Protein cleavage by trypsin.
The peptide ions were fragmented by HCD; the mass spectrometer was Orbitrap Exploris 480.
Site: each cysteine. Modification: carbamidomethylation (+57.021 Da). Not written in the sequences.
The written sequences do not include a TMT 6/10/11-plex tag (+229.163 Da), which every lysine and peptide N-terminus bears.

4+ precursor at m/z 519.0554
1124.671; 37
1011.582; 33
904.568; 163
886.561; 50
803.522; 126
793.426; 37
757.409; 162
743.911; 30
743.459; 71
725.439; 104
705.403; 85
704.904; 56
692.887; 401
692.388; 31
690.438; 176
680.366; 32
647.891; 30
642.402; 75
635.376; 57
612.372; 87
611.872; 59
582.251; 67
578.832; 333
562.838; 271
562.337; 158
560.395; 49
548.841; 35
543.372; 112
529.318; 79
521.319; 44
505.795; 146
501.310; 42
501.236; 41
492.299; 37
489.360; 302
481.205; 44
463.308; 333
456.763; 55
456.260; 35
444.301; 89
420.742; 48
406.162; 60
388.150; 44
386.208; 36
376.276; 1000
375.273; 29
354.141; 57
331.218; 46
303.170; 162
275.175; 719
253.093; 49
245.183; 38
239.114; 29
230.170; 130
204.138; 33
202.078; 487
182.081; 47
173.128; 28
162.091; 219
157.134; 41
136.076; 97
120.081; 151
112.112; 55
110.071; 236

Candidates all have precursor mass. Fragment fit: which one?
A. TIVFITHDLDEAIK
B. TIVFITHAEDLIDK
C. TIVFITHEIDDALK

A - TIVFITHDLDEAIK.

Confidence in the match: firm, 99%
What each peak is: 376.276 (y1 +K) | 489.360 (y2 +I) | 245.183 (y2++) | 560.395 (y3 +A) | 692.388 (y10++) | 331.218 (b1 +T) | 444.301 (b2 +I) | 543.372 (b3 +V) | 690.438 (b4 +F) | 803.522 (b5 +I) | 904.568 (b6 +T) | 521.319 (b7++ +H) | 578.832 (b8++ +D) | 635.376 (b9++ +L) | 692.887 (b10++ +D) | 757.409 (b11++ +E) | 886.561 (b6-H2O) | 239.114 (int(TH)) | 253.093 (int(HD)) | 354.141 (int(THD)) | 481.205 (int(HDLD)) | 110.071 (immonium H) | 120.081 (immonium F) | 230.170 (cleaved tag)